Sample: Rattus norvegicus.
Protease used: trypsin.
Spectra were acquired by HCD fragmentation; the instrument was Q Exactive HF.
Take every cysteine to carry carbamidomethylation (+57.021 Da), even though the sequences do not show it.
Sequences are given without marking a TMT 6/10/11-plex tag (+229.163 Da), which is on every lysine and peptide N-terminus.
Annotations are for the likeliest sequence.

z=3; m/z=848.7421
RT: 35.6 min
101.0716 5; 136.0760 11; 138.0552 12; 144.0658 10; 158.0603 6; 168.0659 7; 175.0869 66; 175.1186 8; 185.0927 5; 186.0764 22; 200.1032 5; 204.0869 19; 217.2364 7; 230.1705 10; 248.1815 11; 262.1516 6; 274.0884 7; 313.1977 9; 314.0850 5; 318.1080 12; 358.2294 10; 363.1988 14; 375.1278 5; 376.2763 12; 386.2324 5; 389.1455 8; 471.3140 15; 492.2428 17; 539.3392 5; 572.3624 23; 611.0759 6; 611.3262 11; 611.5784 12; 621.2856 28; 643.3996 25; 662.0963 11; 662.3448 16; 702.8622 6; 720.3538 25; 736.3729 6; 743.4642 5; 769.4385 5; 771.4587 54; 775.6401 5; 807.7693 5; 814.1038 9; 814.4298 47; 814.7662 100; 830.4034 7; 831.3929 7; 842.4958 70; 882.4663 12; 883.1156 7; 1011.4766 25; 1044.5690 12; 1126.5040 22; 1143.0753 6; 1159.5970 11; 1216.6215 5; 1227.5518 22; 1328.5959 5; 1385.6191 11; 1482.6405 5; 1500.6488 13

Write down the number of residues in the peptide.
Number of residues: 20.

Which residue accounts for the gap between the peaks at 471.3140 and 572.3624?
The distance between the peaks is 101.0484, which fits the residue mass of threonine (T), 101.0477.

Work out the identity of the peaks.
842.4958 = b6, 771.4587 = b5, 621.2856 = y5, 720.3538 = y6, 1011.4766 = y8, 643.3996 = b4, 572.3624 = b3, 1227.5518 = y10, 1126.5040 = y9, 492.2428 = y4, 471.3140 = b2, 363.1988 = y3, 1500.6488 = y13, 318.1080 = int(W[+15.9949]D), 1044.5690 = b7, 136.0760 = Imm-Y, 1385.6191 = y12, 1159.5970 = b8, 230.1705 = intact tag, 358.2294 = b1, 389.1455 = int(AW[+15.9949]D), 175.1186 = y1, 830.4034 = y7-H2O, 831.3929 = y7-NH3, 262.1516 = y2, 1216.6215 = b9, 1328.5959 = y11, 101.0716 = Imm-Q, 743.4642 = a5, 200.1032 = int(AQ), 1482.6405 = y13-H2O, 375.1278 = int(W[+15.9949]DG)

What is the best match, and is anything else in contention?
QITAQAW[+15.9949]DGTTDYQVEETSR
Probability correct: 0.90